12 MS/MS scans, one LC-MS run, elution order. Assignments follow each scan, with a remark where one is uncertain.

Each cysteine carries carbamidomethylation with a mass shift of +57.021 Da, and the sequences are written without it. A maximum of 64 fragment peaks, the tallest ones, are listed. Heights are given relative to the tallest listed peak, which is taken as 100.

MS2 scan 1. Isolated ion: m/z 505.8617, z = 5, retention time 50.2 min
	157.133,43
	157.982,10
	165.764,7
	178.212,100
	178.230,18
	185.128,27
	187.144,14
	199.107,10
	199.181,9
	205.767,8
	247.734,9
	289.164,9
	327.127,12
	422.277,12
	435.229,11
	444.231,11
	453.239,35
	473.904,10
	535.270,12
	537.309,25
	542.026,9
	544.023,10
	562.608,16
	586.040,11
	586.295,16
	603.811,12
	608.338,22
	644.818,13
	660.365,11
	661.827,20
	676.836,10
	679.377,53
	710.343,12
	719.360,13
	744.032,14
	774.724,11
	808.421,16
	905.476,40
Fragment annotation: 157.13 -> a2, 185.13 -> b2, 422.28 -> y3, 444.23 -> y8-18^2, 453.24 -> y8^2, 537.31 -> y4, 562.61 -> y15^3, 608.34 -> y5, 679.38 -> y6, 808.42 -> y7, 905.48 -> y8
Sequence: LALK[GG]YHPDKNPDNPEAADKFK
Assignment confidence: 0.60
Could also be: LALKYHPDK[GG]NPDNPEAADKFK (0.30)
These differ only in where the modification sits.
Species: Homo sapiens

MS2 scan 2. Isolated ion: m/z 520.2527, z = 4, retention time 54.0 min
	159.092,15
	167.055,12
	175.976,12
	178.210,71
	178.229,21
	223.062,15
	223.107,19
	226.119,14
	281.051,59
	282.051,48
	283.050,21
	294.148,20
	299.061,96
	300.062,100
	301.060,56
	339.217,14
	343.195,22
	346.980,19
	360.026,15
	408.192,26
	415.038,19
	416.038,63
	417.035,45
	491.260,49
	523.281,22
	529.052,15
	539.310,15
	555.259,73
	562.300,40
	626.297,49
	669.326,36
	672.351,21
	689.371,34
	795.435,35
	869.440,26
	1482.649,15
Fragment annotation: 226.12 -> b2-18, 294.15 -> y2, 343.20 -> b3, 408.19 -> y3, 491.26 -> y4-64, 555.26 -> y4, 562.30 -> y5-64, 626.30 -> y5
Sequence: DKVSSK[GG]NSLESYAFNM[Oxidation]K
Assignment confidence: 0.80
Could also be: DK[GG]VSSKNSLESYAFNM[Oxidation]K (0.10)
These differ only in where the modification sits.
Species: Homo sapiens

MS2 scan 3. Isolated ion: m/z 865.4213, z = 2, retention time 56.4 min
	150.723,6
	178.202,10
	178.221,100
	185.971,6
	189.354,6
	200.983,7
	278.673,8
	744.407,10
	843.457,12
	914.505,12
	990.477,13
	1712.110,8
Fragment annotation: 744.41 -> y6, 843.46 -> y7, 914.51 -> y8
Sequence: EEDAEK[GG]AVIDLNNR
Assignment confidence: 0.60

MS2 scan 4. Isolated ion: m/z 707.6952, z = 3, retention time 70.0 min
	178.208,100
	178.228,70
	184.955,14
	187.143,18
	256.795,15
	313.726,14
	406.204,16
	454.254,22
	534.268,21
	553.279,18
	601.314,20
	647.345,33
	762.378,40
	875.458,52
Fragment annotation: 406.20 -> y4, 534.27 -> y5, 647.35 -> y6, 762.38 -> y7, 875.46 -> y8
Sequence: [Gln->pyro-Glu]-QGLTK[GG]DAHNALLDIQSSGR
Assignment confidence: 0.90
Precursor mass error: +1.3 ppm
Order taken from the database: Q1-L11, S16-R19

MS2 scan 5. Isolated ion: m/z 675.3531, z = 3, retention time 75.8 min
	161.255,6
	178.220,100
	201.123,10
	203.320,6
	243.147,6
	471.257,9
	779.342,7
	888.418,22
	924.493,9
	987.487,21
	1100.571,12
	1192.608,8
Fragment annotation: 201.12 -> a2, 471.26 -> b3, 888.42 -> y7, 987.49 -> y8, 1100.57 -> y9
Sequence: DLK[GG]PENILVDNDFHIK
Assignment confidence: 0.90
Precursor mass error: +0.0 ppm
Species: Homo sapiens
Order taken from the database: D1-K3, P4-I7, D10-K16

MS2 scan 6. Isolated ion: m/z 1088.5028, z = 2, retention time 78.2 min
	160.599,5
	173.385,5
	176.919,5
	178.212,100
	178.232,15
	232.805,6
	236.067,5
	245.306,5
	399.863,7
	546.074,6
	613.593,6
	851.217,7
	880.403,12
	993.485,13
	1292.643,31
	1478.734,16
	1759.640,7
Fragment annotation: 880.40 -> y7, 993.49 -> y8, 1292.64 -> y10, 1478.73 -> y11
Sequence: NYYEQWGK[GG]LTDCVVMR
Assignment confidence: 0.90
Precursor mass error: +1.5 ppm
Species: Homo sapiens
Order taken from the database: N1-Q5, G7-K8, T10-R16

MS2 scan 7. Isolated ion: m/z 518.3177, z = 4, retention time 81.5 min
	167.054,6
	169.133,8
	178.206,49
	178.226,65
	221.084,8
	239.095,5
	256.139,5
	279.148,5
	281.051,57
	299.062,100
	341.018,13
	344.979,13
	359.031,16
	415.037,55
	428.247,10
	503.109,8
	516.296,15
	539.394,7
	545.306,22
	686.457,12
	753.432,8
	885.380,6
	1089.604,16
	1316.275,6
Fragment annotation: 539.39 -> b5, 545.31 -> y8^2, 686.46 -> b6, 1089.60 -> y8
Sequence: KAIIIFVPVPQLKSFQK[GG]
Assignment confidence: 0.30
Could also be: KAIIIFVPVPQLK[GG]SFQK (0.25)
These differ only in where the modification sits.

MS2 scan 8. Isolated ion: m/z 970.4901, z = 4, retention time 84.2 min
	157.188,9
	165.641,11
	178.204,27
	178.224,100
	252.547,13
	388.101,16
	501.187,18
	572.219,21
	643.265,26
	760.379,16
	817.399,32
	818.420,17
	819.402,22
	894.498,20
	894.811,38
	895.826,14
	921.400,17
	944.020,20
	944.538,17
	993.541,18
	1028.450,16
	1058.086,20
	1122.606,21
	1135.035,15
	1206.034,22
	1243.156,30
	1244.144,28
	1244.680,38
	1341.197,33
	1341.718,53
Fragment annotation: 760.38 -> y5, 817.40 -> y6, 819.40 -> b7, 944.02 -> y15^2, 993.54 -> y16^2, 1058.09 -> y17^2, 1243.16 -> y20^2, 1341.20 -> y22^2
Sequence: GQEEYVLSYEPVNQQEVNYTRPVIILGPMK[GG]DR
Assignment confidence: 0.90
Precursor mass error: +0.1 ppm
Species: Homo sapiens
Order taken from the database: G1-L7, S8-E10, P11-V12, N13-Q15, N18-L26, P28-R32

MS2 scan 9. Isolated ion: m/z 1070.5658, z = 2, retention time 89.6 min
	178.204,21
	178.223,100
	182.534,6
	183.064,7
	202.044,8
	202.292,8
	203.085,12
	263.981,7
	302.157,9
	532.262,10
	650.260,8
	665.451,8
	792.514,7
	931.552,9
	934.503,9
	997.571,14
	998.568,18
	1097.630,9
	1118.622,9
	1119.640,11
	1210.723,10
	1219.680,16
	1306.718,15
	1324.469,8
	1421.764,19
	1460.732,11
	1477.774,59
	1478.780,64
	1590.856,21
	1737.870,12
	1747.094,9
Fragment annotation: 203.09 -> b2, 302.16 -> b3, 532.26 -> b5-18, 934.50 -> y6, 1118.62 -> y8, 1219.68 -> y9, 1306.72 -> y10, 1460.73 -> y12-17, 1477.77 -> y12, 1478.78 -> y12 M+1, 1590.86 -> y13
Sequence: MAVTFIGNSTAIQELFK[GG]R
Assignment confidence: 0.90
Precursor mass error: +1.1 ppm
Species: Homo sapiens
Order taken from the database: M1-A2, T4-F5, G7-N8, A11-I12, Q13-R18

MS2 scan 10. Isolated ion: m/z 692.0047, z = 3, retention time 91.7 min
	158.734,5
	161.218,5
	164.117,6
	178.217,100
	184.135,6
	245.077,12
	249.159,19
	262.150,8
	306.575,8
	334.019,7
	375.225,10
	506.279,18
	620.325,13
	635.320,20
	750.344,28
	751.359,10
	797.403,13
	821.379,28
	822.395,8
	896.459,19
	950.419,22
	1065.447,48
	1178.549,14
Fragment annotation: 245.08 -> int. DE, 249.16 -> a2, 262.15 -> y2, 506.28 -> y4, 620.33 -> int. K[GG]MFV, 635.32 -> y5, 750.34 -> y6, 797.40 -> b5, 821.38 -> y7, 896.46 -> b6, 950.42 -> y8, 1065.45 -> y9, 1178.55 -> y10
Sequence: YIK[GG]MFVLDEADEMLSR
Assignment confidence: 0.99
Precursor mass error: +0.6 ppm
Species: Homo sapiens
Order taken from the database: Y1-F5, M13-L14, S15-R16

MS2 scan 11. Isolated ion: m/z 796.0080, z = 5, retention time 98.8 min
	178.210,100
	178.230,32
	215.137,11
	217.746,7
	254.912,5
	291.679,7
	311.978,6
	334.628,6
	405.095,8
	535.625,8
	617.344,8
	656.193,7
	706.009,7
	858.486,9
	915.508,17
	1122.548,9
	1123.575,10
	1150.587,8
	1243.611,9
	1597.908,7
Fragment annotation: 215.14 -> a2, 617.34 -> y4, 858.49 -> y6, 915.51 -> y7, 1150.59 -> y20^2, 1243.61 -> b23^2
Sequence: EIIQDVTLHDLDVANARPQGGQDILSMMGQLMK[GG]PK
Assignment confidence: 0.55
Could also be: EIIQDVTLHDLDVANARPQGGQDILSMMGQLMKPK[GG] (0.05)
These differ only in where the modification sits.

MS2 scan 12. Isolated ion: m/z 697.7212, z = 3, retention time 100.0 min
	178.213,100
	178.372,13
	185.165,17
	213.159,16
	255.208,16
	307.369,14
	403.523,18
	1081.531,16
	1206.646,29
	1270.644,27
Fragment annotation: 185.17 -> a2, 213.16 -> b2, 1206.65 -> y8-64, 1270.64 -> y8
Sequence: LVDLPLGLPFYK[GG]WM[Oxidation]LR
Assignment confidence: 0.60

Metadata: Taxonomy: Homo sapiens. Recorded for this sample: strain: HEK293T; material: cells; genotype: mysterin RING finger and ATPase mutant (H4014N/K2426A/K2775A) overexpression; extract: K-ε-GG ubiquitin remnant peptide enrichment. The digestion used trypsin. Measured on Orbitrap Fusion Lumos (HCD).